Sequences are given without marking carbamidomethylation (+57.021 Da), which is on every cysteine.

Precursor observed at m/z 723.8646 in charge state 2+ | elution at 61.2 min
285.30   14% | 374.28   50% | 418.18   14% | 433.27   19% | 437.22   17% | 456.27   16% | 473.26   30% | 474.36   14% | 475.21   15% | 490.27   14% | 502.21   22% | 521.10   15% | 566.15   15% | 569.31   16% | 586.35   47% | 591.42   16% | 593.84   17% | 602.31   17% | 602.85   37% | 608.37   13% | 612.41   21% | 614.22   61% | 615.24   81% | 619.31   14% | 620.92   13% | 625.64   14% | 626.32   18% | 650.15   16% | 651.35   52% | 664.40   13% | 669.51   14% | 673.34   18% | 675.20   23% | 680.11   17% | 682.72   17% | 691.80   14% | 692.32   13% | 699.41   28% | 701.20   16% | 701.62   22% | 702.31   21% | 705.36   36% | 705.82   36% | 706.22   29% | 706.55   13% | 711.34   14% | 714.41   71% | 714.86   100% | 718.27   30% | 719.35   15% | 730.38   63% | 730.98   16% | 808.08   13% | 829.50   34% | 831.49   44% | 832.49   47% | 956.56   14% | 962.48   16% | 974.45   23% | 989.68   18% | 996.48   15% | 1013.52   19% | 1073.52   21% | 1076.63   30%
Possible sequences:
  LEQSCVGSLVAQR, near certain
Bond coverage: 8 of 12
Taxon: Prymnesium parvum
Stretches of unproven order: L1-E2, S4-C5, A11-R13
Peak identities:
mz,ion
714.86,precursor-H2O 2+
730.38,y7
374.28,y3
586.35,y5
602.85,y11 2+
829.50,y8
1076.63,y10
473.26,y4
974.45,b9
1073.52,b10
673.34,y6
456.27,y4-NH3
569.31,y5-NH3

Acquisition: Organism: Prymnesium parvum. The sample: strain: 12B1; material: lyophilized cell pellet; extract: tryptic peptides (urea/SDS lysate). The digestion used trypsin. Note that the data were acquired on Orbitrap Fusion with CID fragmentation. Fragment m/z values are accurate only to about 0.5.